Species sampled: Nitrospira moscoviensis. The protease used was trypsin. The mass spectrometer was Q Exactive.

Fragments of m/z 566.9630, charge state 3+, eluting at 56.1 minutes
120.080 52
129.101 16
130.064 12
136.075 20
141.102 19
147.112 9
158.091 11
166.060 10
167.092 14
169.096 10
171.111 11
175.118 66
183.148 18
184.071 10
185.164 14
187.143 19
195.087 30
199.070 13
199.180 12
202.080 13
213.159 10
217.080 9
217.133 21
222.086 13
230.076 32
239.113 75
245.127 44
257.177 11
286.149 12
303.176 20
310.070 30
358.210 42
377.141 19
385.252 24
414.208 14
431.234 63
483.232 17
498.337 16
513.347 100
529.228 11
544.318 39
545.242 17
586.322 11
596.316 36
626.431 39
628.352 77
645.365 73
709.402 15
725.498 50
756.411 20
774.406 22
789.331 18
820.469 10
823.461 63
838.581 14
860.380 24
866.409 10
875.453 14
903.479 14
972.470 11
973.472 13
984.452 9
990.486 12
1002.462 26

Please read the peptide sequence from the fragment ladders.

The 3+ precursor at m/z 566.9630 corresponds to a neutral mass of 1697.867 Da.

y-ion ladder, read starting at the C-terminus, from H2O plus a proton (19.018):
y1 175.118: +156.100 = R
y2 303.176: +128.058 = Q
y3 431.234: +128.058 = Q
y4 544.318: +113.084 = L/I
y5 645.365: +101.047 = T
y6 774.406: +129.041 = E
y7 875.453: +101.047 = T
y8 990.486: +115.033 = D
Intact peptide (MH+) less the final y ion: 708.39 = an unassigned stretch

The b ladder begins at 1.007 (a proton) and is read from the N-terminus:
b2 239.113: +238.106 = a mass that would fit H + T
b4 483.232: +244.119 = a mass that would fit F + P, or L/I + M
b5 596.316: +113.084 = L/I
b6 709.402: +113.086 = L/I

These singly charged ions give only part of the sequence: [gap 238.106][gap 244.119]LLDTETLQQR. Each L may be isoleucine.

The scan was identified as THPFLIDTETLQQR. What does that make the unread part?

Gap 238.106 -> TH (238.107)
Gap 244.119 -> PF (244.121)
The whole peptide comes to 1697.874 Da, against 1697.867 measured.

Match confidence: 0.99
Peak labels: {"imm F": 120.080, "y1-NH3": 158.091, "y1": 175.118, "internal DT-H2O": 199.070, "internal DT": 217.080, "internal PF-CO": 217.133, "b2": 239.113, "internal PF": 245.127, "y2-NH3": 286.149, "y2": 303.176, "internal PFL": 358.210, "y3-NH3": 414.208, "y3": 431.234, "b4": 483.232, "y4": 544.318, "internal PFLID": 586.322, "b5": 596.316, "y5": 645.365, "b6": 709.402, "y6": 774.406, "y7": 875.453, "y8-H2O": 972.470, "y8-H2O iso1": 973.472, "y8": 990.486}
Likely also present: APSESGPYAIVIPIRK, charge 3, m/z 566.66; its peaks: y1 147.112, b2 169.096, y4 513.347, y5 626.431, y6 725.498, y7 838.581, b9 860.380